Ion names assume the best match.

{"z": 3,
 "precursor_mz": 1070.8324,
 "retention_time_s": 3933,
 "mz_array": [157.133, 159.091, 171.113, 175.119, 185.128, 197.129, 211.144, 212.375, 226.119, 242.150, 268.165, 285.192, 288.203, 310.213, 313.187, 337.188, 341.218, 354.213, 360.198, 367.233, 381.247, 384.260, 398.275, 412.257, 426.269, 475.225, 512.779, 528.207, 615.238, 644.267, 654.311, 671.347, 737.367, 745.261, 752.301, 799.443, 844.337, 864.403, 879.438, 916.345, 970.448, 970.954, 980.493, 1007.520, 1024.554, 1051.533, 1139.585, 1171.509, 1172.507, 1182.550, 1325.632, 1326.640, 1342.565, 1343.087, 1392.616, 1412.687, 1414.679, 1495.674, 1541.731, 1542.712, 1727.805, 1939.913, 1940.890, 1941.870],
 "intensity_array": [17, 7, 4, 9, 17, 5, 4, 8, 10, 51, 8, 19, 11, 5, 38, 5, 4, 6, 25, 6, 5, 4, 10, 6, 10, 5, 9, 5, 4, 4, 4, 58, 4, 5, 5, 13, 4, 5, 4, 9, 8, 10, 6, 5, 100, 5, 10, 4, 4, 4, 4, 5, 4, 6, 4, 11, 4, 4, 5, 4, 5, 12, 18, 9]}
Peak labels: 1024.554 [y9], 671.347 [y6], 242.150 [b3], 313.187 [b4], 360.198 [y3], 285.192 [a4], 157.133 [a2], 185.128 [b2], 799.443 [y7], 1412.687 [y12], 970.954 [y16++ 13C], 426.269 [b5], 398.275 [a5], 226.119 [int. PQ], 1139.585 [y10], 512.779 [y9++], 175.119 [y1], 268.165 [int. PGL], 970.448 [y16++], 159.091 [imm(W)], 354.213 [int. PQK], 980.493 [b11-H2O], 1541.731 [y13], 197.129 [int. PV], 1727.805 [y14], 528.207 [int. PDWE], 1007.520 [y9-NH3], 475.225 [y4], 864.403 [y14++], 341.218 [int. GALV], 615.238 [int. PDWES], 171.113 [int. LG]
Interpretation: ALGALVDSCAPGLCPDWESWDPQKPVDNAR 90%
Formula: C140H212N38O45S2
Cleavages seen: 15 of 29
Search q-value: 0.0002
Protein match: Filamin-B (FLNB, O75369)
Location: 170-199

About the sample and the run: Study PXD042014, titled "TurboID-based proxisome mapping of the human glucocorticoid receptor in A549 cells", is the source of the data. The sample analysed here came from Homo sapiens. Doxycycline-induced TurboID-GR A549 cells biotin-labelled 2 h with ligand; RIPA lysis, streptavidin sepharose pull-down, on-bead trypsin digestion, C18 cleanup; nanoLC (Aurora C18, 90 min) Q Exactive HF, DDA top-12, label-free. Sample details: strain: A549; material: cells; extract: streptavidin pull-down of biotinylated proteins. The digestion used trypsin. Spectra from Q Exactive HF, fragmentation method HCD.